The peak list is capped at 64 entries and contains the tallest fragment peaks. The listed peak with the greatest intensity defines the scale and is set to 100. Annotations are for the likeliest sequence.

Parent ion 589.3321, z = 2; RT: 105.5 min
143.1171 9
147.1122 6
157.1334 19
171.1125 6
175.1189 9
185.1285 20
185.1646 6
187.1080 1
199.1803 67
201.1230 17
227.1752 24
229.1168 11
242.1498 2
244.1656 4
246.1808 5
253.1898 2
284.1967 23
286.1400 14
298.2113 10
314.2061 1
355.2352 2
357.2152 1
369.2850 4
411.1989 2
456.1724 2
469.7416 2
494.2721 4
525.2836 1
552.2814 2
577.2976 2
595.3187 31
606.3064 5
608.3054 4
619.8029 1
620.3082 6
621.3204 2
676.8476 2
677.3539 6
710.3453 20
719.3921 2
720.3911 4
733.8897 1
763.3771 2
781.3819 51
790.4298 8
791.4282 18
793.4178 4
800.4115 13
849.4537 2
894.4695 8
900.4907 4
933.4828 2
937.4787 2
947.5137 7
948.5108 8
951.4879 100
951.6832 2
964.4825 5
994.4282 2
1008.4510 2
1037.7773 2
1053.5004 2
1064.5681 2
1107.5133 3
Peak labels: 175.1189 (y(1)); 494.2721 (y(4)); 595.3187 (y(5)); 710.3453 (y(6)); 781.3819 (y(7)); 894.4695 (y(8)); 951.4879 (y(9)); 1064.5681 (y(10)); 227.1752 (b(2)); 284.1967 (b(3)); 763.3771 (y(7)-H2O); 933.4828 (y(9)-H2O); 199.1803 (a(2)); 143.1171 (internal IG-CO); 157.1334 (internal IA-CO); 171.1125 (internal IG); 185.1285 (internal IA); 242.1498 (internal GIA); 355.2352 (internal IGIA)
Best match: LIGIADTTFAR [possible, 50%]; or IIGIADTTFAR [possible, 50%]
I/L variants: identical fragment masses.
Measured neutral mass: 1176.650 Da

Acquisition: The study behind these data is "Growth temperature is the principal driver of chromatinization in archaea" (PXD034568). The study asks what drives the large variation in nucleoid-associated protein (NAP) abundance across archaea, combining phylogenomics with quantitative proteomics. This deposit holds whole-cell extract proteomes of Methanomassiliicoccus luminyensis, used to measure relative NAP investment as a fraction of total protein. Sample details: organism: Methanomassiliicoccus luminyensis; strain: DSM 25720; material: cells; extract: whole cell extract; time: 10 days growth. The digest was prepared with trypsin. Which instrument and fragmentation? Q Exactive and HCD.